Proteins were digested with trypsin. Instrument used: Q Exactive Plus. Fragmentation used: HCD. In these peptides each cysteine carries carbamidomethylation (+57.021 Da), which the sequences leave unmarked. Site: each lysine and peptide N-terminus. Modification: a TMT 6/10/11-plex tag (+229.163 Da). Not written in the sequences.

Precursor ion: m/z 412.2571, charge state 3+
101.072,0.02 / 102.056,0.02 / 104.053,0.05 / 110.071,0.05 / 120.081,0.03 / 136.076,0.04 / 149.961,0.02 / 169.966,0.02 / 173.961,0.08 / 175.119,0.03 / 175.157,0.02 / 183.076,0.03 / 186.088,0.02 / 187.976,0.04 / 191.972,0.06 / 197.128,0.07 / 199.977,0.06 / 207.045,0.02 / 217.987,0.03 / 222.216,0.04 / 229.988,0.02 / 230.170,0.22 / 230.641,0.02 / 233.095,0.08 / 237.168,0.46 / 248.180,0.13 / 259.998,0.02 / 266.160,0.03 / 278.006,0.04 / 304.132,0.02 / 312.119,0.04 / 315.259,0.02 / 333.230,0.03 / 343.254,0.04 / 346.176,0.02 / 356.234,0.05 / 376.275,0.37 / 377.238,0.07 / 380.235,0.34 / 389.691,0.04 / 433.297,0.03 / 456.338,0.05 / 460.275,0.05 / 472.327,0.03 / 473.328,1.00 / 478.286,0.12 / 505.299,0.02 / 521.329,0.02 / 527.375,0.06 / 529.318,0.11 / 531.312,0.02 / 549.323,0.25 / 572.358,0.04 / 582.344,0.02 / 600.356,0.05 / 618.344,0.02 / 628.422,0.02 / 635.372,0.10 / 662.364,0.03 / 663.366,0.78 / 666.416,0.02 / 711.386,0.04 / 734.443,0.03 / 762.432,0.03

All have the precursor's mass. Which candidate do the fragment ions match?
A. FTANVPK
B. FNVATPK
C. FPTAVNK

FTANVPK, choice A. b and y ions matched: 8 for A, 5 for B and 2 for C.

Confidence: confident, 98%
Labelled peaks:
120.081: imm(F)
186.088: internal AN
197.128: internal VP
230.170: cleaved tag
237.168: y2++
376.275: y1
377.238: b1
460.275: b2-H2O
473.328: y2
478.286: b2
521.329: a3
531.312: b3-H2O
549.323: b3
635.372: a4
663.366: b4
734.443: a5
762.432: b5